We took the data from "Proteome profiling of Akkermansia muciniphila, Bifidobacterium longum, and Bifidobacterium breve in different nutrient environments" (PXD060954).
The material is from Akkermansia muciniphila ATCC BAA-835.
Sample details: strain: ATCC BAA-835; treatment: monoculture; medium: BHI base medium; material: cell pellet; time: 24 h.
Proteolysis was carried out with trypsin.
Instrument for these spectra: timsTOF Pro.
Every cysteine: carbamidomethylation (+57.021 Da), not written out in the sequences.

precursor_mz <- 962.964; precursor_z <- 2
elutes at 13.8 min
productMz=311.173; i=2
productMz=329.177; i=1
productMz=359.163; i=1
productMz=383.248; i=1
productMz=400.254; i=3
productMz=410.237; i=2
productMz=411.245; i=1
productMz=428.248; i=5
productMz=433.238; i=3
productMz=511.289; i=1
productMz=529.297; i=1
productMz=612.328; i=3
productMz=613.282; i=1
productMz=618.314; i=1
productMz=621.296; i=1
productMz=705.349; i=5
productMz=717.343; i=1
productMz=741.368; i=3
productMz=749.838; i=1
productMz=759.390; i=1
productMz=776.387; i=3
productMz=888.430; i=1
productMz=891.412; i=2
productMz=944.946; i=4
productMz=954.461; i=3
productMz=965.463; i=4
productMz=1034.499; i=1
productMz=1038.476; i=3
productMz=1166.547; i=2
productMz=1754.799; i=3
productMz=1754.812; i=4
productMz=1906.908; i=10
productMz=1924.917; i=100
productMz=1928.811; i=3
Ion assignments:
433.24  y4
618.31  y6 +NA
705.35  y7 +S
776.39  y8 +A
891.41  y9 +D
1038.48  y10 +F
1166.55  y11 +Q
1754.81  y17
329.18  b4
428.25  b5 +V
529.30  b6 +T
759.39  b8 +TE
1034.50  b10 +QF
311.17  b4-H2O
410.24  b5-H2O
511.29  b6-H2O
612.33  b7-H2O
741.37  b8-H2O
400.25  a5
954.46  precursor-NH3++
1924.92  precursor
Assignment: GIGTVTTEQFDASNAQTGK (very high)
Modifications: none; Intensity explained: 81%; Bonds covered: 11 of 18; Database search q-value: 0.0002; Protein: Outer membrane autotransporter barrel domain protein (Amuc_0687, B2UPY9); Location: 242-260; Species: Akkermansia muciniphila; Neutral mass: 1923.913 Da; Order not shown by the fragments: G1-I2, G3-T4, T7-E8, N14-A15, Q16-K19